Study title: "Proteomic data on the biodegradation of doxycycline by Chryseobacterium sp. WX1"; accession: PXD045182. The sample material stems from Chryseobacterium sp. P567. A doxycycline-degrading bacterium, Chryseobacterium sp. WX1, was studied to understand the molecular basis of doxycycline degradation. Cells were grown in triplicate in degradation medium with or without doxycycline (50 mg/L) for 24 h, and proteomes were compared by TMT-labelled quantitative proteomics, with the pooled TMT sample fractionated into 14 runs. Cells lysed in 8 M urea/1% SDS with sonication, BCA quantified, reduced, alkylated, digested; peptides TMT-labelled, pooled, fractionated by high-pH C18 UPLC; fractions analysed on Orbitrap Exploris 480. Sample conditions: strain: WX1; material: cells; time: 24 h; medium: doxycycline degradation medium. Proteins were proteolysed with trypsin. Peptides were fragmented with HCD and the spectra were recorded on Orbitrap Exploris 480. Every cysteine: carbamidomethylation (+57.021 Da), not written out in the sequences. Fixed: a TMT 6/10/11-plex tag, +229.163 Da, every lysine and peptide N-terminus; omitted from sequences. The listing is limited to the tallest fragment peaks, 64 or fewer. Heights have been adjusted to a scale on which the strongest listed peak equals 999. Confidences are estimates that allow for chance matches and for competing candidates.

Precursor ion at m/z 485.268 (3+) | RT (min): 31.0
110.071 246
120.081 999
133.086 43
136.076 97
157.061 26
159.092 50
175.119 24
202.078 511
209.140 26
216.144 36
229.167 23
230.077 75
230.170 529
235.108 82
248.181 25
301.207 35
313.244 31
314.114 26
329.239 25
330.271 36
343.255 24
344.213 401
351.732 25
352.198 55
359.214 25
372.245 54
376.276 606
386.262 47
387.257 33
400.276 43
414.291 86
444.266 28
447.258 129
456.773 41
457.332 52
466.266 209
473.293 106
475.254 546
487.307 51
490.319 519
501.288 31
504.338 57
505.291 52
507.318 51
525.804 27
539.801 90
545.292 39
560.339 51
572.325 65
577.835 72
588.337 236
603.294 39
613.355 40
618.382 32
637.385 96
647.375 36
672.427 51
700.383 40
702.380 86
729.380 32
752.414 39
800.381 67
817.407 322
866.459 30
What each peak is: 120.081 -> imm F | 230.077 -> int ND | 230.170 -> cleaved tag | 344.213 -> b1+ | 376.276 -> y1+ | 447.258 -> a2+ | 473.293 -> y2-NH3+ | 475.254 -> b2+ | 490.319 -> y2+ | 560.339 -> a3+ | 588.337 -> b3+ | 637.385 -> y3+ | 702.380 -> b4+ | 752.414 -> y4+ | 800.381 -> b5-NH3+ | 817.407 -> b5+ | 866.459 -> y5+
Best hit: NMLNDFNK
Est. probability: 65%
Lower-ranked matches: NMINDFNK (35%)
I/L variants: identical fragment masses.
Observed mass: 1452.782 Da